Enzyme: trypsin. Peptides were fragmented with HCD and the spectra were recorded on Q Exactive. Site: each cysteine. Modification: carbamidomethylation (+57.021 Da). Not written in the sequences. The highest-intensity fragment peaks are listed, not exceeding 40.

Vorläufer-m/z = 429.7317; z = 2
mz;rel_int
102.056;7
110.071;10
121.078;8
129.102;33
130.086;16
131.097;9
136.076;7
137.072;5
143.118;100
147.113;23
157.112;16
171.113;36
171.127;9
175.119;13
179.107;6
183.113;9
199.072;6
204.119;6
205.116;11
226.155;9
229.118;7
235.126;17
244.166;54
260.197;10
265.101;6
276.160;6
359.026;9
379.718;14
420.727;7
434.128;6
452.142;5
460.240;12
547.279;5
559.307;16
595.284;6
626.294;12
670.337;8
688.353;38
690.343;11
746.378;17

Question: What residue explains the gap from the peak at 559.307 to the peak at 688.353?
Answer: The residue matching the gap of 129.046 is glutamate (E), residue mass 129.043.

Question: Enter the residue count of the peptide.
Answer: Length: 8 residues.

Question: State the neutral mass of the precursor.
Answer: 857.449 Da, where the mass equals 2 times (m/z − 1.00728).

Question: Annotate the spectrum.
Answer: 147.113 (y1 +K), 244.166 (y2 +P), 460.240 (y4 +SE), 559.307 (y5 +V), 688.353 (y6 +E), 171.113 (b2 +AV), 129.102 (y1-H2O), 130.086 (y1-NH3), 226.155 (y2-H2O), 670.337 (y6-H2O), 143.118 (a2), 420.727 (precursor-H2O++), 229.118 (int. VE), 102.056 (imm. E)

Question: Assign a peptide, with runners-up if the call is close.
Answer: AVEVSEPK
ID confidence: 99%

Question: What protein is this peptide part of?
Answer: Uncharacterized protein (LOC112284186, A9SN83), residues 161 to 168.

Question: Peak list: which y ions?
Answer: y1, y2, y4, y5 and y6.